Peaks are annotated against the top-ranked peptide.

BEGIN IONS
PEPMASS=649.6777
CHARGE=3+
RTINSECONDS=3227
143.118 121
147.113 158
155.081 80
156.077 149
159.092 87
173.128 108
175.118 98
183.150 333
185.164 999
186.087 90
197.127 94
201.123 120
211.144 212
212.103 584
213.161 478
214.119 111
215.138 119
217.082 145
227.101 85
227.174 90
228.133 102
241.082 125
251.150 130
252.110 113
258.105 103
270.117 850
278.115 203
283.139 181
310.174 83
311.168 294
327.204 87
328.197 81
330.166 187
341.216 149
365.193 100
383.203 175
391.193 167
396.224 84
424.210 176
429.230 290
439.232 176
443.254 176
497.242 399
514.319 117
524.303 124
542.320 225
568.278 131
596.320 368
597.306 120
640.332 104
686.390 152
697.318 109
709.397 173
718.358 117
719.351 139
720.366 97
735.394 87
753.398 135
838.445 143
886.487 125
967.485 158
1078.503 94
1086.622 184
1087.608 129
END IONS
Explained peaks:
y2: 270.117
y3: 383.203
y4: 497.242
y5: 596.320
y6: 709.397
y7: 838.445
y8: 967.485
b2: 213.161
b4: 429.230
b5: 542.320
y2-H2O: 252.110
y3-H2O: 365.193
y9-NH3: 1078.503
b5-H2O: 524.303
b7-H2O: 735.394
a2: 185.164
a5: 514.319
int IVN: 327.204
int TDL: 330.166
int PNVQ: 439.232
int PNVQEE: 697.318
ID: LVTDLPNVQEEIVNIHN
Match probability: 0.99
Calculated monoisotopic mass: 1946.0109 Da | Precursor mass error: +0.2 ppm | Matched intensity: 46% | Measured neutral mass: 1946.011 Da | Order not shown by the fragments: L1-V2, T3-D4, P6-Q9, H16-N17

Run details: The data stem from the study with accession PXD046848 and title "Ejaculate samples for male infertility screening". Species: Homo sapiens. Sample details: material: whole ejaculate; clinical group: healthy normozoospermic fertile. The sample was digested using trypsin. The experiment used Q Exactive HF as its mass spectrometer.